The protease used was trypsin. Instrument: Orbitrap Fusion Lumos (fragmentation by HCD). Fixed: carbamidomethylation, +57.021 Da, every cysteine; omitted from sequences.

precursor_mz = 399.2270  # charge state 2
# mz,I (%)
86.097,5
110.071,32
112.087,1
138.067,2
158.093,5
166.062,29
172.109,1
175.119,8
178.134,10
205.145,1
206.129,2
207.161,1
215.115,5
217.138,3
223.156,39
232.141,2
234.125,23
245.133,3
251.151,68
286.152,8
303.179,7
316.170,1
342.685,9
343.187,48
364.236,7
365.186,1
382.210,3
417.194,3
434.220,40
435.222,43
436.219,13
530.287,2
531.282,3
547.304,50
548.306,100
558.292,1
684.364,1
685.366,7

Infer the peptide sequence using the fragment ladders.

The neutral mass is 796.439 Da for the 2+ precursor at m/z 399.2270.

Reading the y ions from the C-terminus, with water plus a proton (19.018) as the start:
y1 175.119: +156.101 = R
y2 232.141: +57.022 = G
y3 303.179: +71.038 = A
y4 434.220: +131.041 = M
y5 547.304: +113.084 = L/I
y6 684.364: +137.060 = H
Remaining mass between the last y ion and MH+: 113.08 = L/I

b series, N-terminal residue first, counted from a proton (1.007):
b2 251.151: +250.144 = a gap, perhaps H + L/I
b3 364.236: +113.085 = L/I

Peptide: LHIMAGR | calculated mass: 796.438 Da. Caveat: nothing in these steps tells L from I.

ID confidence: firm
Fragment matches:
ion	m/z
L/I immonium	86.097
H immonium	110.071
R-NH3 immonium	112.087
y1-NH3	158.093
y1	175.119
y2-NH3	215.115
int. IM-CO	217.138
a2	223.156
y2	232.141
int. IM	245.133
b2	251.151
y3-NH3	286.152
y3	303.179
int. IMA	316.170
y6^2	342.685
b3	364.236
y4-NH3	417.194
y4	434.220
y5	547.304
b5-H2O	548.306
y6	684.364